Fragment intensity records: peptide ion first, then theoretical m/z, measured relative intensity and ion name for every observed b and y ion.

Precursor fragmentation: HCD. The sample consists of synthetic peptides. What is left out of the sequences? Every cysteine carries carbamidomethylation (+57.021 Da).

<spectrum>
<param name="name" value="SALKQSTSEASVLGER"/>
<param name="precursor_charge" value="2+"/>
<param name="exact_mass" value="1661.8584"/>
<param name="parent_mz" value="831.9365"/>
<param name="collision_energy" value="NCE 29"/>
<mz_array>159.076 175.119 272.160 361.183 400.255 474.267 528.314 573.336 615.346 660.367 696.360 731.405 752.902 788.420 860.447 947.479 1003.505 1048.527 1135.559 1263.618 1391.713</mz_array>
<intensity_array>9 8 13 14 7 11 24 4 9 13 65 20 28 3 13 23 5 30 92 100 13</intensity_array>
<ion>"b2" "y1" "b3" "y3" "b4" "y4" "b5" "y5" "b6" "y6" "y13++" "y7" "y14++" "y15++" "y8" "y9" "b10" "y10" "y11" "y12" "y13"</ion>
</spectrum>

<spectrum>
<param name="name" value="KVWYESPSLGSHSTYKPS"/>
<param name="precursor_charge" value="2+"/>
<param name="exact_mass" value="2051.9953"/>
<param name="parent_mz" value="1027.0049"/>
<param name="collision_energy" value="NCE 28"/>
<mz_array>203.103 228.171 331.198 414.250 577.313 595.309 682.341 686.338 706.356 780.378 793.388 861.910 913.423 925.957 962.957 963.453 1260.622 1347.654</mz_array>
<intensity_array>22 4 18 12 11 4 5 5 17 8 19 20 23 100 10 9 20 9</intensity_array>
<ion>"y2" "b2" "y3" "b3" "b4" "y5" "y6" "b12++" "b5" "b14++" "b6" "b15++" "y16++" "b16++" "y17++" "y9" "y12" "y13"</ion>
</spectrum>

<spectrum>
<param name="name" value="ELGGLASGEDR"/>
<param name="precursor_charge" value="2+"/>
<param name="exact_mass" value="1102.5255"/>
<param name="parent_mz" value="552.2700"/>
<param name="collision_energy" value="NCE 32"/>
<mz_array>175.119 243.134 290.146 300.155 317.643 357.177 374.185 419.188 431.207 470.261 476.210 487.749 541.298 563.242 634.279 747.363 804.385 861.406 974.490</mz_array>
<intensity_array>13 13 9 1 1 6 1 2 1 1 21 1 1 70 100 30 14 82 1</intensity_array>
<ion>"y1" "b2" "y2" "b3" "y6++" "b4" "y7++" "y3" "y9++" "b5" "y4" "y10++" "b6" "y5" "y6" "y7" "y8" "y9" "y10"</ion>
</spectrum>

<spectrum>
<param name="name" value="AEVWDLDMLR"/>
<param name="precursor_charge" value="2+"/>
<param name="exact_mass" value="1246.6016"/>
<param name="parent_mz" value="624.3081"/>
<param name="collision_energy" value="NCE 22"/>
<mz_array>175.119 201.087 288.203 300.155 419.243 474.734 486.235 524.268 534.270 588.790 601.262 647.354 714.346 762.381 829.373 948.461 960.413 1047.529 1073.497</mz_array>
<intensity_array>5 71 4 45 5 8 12 61 19 4 7 19 5 60 2 100 1 35 2</intensity_array>
<ion>"y1" "b2" "y2" "b3" "y3" "y7++" "b4" "y8++" "y4" "y9++" "b5" "y5" "b6" "y6" "b7" "y7" "b8" "y8" "b9"</ion>
</spectrum>

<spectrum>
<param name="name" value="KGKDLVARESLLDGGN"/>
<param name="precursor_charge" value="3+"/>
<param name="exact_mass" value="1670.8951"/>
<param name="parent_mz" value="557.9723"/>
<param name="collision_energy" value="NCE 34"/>
<mz_array>133.061 186.124 190.082 247.104 314.219 321.203 362.131 429.246 434.772 475.215 499.293 542.330 542.809 588.299 599.351 641.398 655.893 713.407 741.917 770.428 772.407 997.579 1031.512 1084.611 1197.695</mz_array>
<intensity_array>100 5 19 9 5 1 6 4 2 2 2 4 13 1 53 3 31 35 17 40 1 4 1 1 2</intensity_array>
<ion>"y1" "b2" "y2" "y3" "b3" "b6++" "y4" "b4" "b8++" "y5" "b9++" "b5" "b10++" "y6" "b11++" "b6" "b12++" "b13++" "b14++" "b15++" "y15++" "b9" "y10" "b10" "b11"</ion>
</spectrum>

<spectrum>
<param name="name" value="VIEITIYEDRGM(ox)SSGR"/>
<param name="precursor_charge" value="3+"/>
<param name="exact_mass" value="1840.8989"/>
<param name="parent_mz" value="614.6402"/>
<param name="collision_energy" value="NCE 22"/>
<mz_array>136.073 213.160 342.202 441.198 455.286 505.720 556.334 587.251 643.793 694.317 750.859 815.380 871.923</mz_array>
<intensity_array>1 24 12 1 4 3 4 16 11 34 22 100 5</intensity_array>
<ion>"imm. Y" "b2" "b3" "y8++" "b4" "y9++" "b5" "y10++" "y11++" "y12++" "y13++" "y14++" "y15++"</ion>
</spectrum>

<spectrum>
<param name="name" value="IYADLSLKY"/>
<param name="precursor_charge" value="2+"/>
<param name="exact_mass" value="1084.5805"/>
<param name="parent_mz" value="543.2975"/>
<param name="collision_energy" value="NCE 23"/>
<mz_array>182.081 277.155 310.176 348.192 405.224 423.260 452.761 463.219 486.755 510.292 576.303 623.376 663.335 738.403 776.419 809.440 904.514 972.504</mz_array>
<intensity_array>13 41 6 7 1 2 5 5 3 6 3 6 3 15 5 100 6 32</intensity_array>
<ion>"y1" "b2" "y2" "b3" "y7++" "y3" "b8++" "b4" "y8++" "y4" "b5" "y5" "b6" "y6" "b7" "y7" "b8" "y8"</ion>
</spectrum>

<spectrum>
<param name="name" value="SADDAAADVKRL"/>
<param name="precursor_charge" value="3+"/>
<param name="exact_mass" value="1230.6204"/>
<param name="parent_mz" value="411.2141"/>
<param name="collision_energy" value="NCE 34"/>
<mz_array>132.102 159.076 258.187 274.103 288.203 315.700 351.219 386.737 389.130 416.298 422.256 460.167 479.769 515.366 537.283 572.801 630.393 701.430 772.468 843.505 958.532</mz_array>
<intensity_array>1 76 21 20 16 11 28 32 2 35 22 1 12 65 11 1 67 100 70 21 4</intensity_array>
<ion>"y1" "b2" "y4++" "b3" "y2" "y5++" "y6++" "y7++" "b4" "y3" "y8++" "b5" "y9++" "y4" "y10++" "y11++" "y5" "y6" "y7" "y8" "y9"</ion>
</spectrum>

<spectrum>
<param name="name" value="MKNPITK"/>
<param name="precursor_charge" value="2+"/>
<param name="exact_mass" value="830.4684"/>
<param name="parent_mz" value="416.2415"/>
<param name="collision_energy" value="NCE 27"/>
<mz_array>147.113 248.160 260.143 343.189 350.721 361.245 374.186 458.297 572.340 584.323 685.370 700.435</mz_array>
<intensity_array>14 23 20 1 28 3 17 42 100 5 4 49</intensity_array>
<ion>"y1" "y2" "b2" "b6++" "y6++" "y3" "b3" "y4" "y5" "b5" "b6" "y6"</ion>
</spectrum>

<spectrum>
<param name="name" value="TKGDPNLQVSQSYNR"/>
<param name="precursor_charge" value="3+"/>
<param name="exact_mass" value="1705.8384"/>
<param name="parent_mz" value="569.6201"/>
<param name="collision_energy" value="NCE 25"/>
<mz_array>175.119 230.150 363.693 377.678 402.198 427.212 427.722 452.225 477.256 491.241 520.772 539.257 547.783 613.294 653.331 667.316 726.378 754.348 853.416 854.437 953.505 981.475</mz_array>
<intensity_array>13 8 26 13 17 11 32 16 22 8 11 54 7 38 30 45 28 100 58 61 15 18</intensity_array>
<ion>"y1" "b2" "b7++" "y6++" "b4" "y7++" "b8++" "y3" "b9++" "y8++" "b10++" "y4" "y9++" "b6" "y11++" "y5" "b7" "y6" "y7" "b8" "b9" "y8"</ion>
</spectrum>

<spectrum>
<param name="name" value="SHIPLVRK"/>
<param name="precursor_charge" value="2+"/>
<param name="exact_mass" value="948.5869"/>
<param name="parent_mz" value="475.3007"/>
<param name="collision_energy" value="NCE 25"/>
<mz_array>147.113 225.098 303.214 306.713 338.182 363.255 402.248 402.282 431.785 435.235 515.366 612.419 725.503 803.489</mz_array>
<intensity_array>3 62 1 1 65 1 2 1 2 1 1 100 24 1</intensity_array>
<ion>"y1" "b2" "y2" "y5++" "b3" "y6++" "b7++" "y3" "y7++" "b4" "y4" "y5" "y6" "b7"</ion>
</spectrum>

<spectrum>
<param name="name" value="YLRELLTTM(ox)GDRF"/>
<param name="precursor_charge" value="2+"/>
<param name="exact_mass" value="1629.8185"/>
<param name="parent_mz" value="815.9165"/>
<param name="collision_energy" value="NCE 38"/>
<mz_array>166.086 277.155 322.187 433.256 437.214 494.236 562.298 675.382 733.377 788.466 843.367 889.514 990.562</mz_array>
<intensity_array>12 25 100 32 7 19 14 21 11 37 8 15 12</intensity_array>
<ion>"y1" "b2" "y2" "b3" "y3" "y4" "b4" "b5" "b12++" "b6" "y7" "b7" "b8"</ion>
</spectrum>

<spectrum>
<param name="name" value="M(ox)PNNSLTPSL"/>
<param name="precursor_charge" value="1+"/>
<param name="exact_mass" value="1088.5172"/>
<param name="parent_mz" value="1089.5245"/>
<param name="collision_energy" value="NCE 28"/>
<mz_array>245.095 316.187 359.138 417.234 473.181 560.213 673.297 774.345 942.489</mz_array>
<intensity_array>9 42 13 23 27 28 41 100 11</intensity_array>
<ion>"b2" "y3" "b3" "y4" "b4" "b5" "b6" "b7" "y9"</ion>
</spectrum>